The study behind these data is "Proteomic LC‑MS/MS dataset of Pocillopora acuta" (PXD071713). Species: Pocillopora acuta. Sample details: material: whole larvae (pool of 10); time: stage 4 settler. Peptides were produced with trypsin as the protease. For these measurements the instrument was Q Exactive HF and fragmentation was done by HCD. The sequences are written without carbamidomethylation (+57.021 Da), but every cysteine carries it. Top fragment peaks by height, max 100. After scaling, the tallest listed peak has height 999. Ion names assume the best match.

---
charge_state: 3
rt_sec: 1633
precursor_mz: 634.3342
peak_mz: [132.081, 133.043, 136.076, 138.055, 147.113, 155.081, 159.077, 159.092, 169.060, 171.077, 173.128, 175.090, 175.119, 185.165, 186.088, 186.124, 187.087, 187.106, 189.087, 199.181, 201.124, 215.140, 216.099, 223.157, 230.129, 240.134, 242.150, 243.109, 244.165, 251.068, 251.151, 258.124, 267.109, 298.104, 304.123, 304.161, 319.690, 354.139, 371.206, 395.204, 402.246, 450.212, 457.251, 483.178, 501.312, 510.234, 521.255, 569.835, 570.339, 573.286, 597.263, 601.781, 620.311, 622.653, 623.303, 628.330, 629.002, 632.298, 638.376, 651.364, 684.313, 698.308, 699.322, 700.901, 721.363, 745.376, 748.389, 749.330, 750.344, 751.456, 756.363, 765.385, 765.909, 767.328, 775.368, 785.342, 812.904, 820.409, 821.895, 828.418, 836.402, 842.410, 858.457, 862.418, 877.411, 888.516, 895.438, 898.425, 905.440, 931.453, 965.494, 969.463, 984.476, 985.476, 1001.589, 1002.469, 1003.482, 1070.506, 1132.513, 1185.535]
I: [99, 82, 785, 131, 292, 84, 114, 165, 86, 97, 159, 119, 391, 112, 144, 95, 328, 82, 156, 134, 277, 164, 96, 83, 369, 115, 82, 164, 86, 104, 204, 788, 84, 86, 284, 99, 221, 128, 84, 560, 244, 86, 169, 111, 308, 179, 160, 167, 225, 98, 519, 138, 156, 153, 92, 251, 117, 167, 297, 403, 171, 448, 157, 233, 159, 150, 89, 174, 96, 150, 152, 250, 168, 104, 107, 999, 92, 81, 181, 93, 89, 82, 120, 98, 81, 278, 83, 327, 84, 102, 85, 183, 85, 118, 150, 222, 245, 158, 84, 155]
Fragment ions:
  175.12 y(1)+ +R
  402.25 y(4)+ +LGG
  501.31 y(5)+ +V
  638.38 y(6)+ +H
  319.69 y(6)++
  751.46 y(7)+ +I
  888.52 y(8)+ +H
  1001.59 y(9)+ +L
  569.84 y(10)++ +H
  651.36 y(11)++ +Y
  700.90 y(12)++ +V
  169.06 b(2)-H2O+
  354.14 b(4)-H2O+
  483.18 b(5)-H2O+
  1132.51 b(10)-H2O+
  623.30 b(11)-H2O++
  159.08 a(2)+
  216.10 a(3)+
  628.33 parent-H2O+++
  243.11 int(GGQ)
  136.08 imm(Y)
  570.34 y(10)++ isotope
Top candidate: EGGQEVYHLHIHVLGGR (very likely, 90%)
Formula: C84H129N27O24; Theoretical neutral mass: 1899.9704 Da; Backbone bonds with an ion: 10 of 16; Residues the ladder does not order: E1-E5, L14-G16